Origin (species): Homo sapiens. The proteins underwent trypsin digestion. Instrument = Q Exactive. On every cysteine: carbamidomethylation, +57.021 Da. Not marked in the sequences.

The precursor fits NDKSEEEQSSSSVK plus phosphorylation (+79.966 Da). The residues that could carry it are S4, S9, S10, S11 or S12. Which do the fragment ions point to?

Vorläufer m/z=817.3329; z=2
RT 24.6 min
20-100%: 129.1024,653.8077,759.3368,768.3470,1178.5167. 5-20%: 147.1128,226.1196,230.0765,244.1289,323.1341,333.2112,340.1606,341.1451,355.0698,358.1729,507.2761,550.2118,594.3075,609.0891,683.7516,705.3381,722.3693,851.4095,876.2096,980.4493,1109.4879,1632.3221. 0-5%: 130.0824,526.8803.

Answer: S4 (NDKS(ph)EEEQSSSSVK). For y8+ at 851.4095, y9+ at 980.4493 and y10+ at 1109.4879, S4 gives a match and placement on S9 gives none. The evidence from y8+ at 851.4095, y9+ at 980.4493 and y10+ at 1109.4879 fits S4 and not S10. A fit to y8+ at 851.4095, y9+ at 980.4493 and y10+ at 1109.4879 is obtained with S4 and not with S11.

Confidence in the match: 99%
Peak labels: y11-H3PO4+ = 1178.5167 | y1-H2O+ = 129.1024 | parent-H3PO4++ = 768.3470 | y12-H3PO4++ = 653.8077 | y8+ = 851.4095 | y9+ = 980.4493 | y10+ = 1109.4879 | y6+ = 594.3075 | b3-NH3+ = 341.1451 | y7-NH3+ = 705.3381 | y1+ = 147.1128 | b2+ = 230.0765 | b3-H2O+ = 340.1606 | y3+ = 333.2112 | y5+ = 507.2761 | y7+ = 722.3693 | b3+ = 358.1729 | DK internal = 244.1289